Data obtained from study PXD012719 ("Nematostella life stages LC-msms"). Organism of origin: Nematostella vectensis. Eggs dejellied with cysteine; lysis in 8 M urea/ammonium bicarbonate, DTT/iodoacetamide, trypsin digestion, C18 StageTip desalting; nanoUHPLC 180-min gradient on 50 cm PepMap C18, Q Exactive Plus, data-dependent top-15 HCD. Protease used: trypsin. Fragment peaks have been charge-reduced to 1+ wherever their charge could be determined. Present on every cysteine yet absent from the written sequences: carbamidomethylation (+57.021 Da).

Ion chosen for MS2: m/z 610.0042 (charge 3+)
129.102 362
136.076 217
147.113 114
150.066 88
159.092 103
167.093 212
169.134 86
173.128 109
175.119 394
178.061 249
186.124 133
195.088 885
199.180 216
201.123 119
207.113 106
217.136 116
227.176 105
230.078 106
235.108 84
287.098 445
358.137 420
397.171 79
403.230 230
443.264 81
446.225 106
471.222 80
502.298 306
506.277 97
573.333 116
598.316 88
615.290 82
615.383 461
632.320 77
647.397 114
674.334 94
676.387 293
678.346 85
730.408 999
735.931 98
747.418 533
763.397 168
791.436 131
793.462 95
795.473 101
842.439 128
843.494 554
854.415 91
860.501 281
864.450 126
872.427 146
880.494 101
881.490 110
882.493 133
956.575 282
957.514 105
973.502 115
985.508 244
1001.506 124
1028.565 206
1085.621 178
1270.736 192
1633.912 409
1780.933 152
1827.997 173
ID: GHYTVGKEIIDLVLDR (0.50) / GHYTVGKELIDLVLDR (0.50)
Annotation for the leading candidate: 136.076 -> immonium Y | 167.093 -> a2 | 173.128 -> int. TV-CO | 175.119 -> y1 | 186.124 -> int. GK | 195.088 -> b2 | 199.180 -> int. II-CO | 201.123 -> int. TV | 227.176 -> int. II | 403.230 -> y3 | 502.298 -> y4 | 615.290 -> b6 | 615.383 -> y5 | 730.408 -> y6 | 735.931 -> y13²⁺ | 843.494 -> y7 | 854.415 -> b8-H2O | 872.427 -> b8 | 956.575 -> y8 | 957.514 -> a9 | 985.508 -> b9 | 1085.621 -> y9 | 1270.736 -> y11 | 1633.912 -> y14 | 1827.997 -> precursor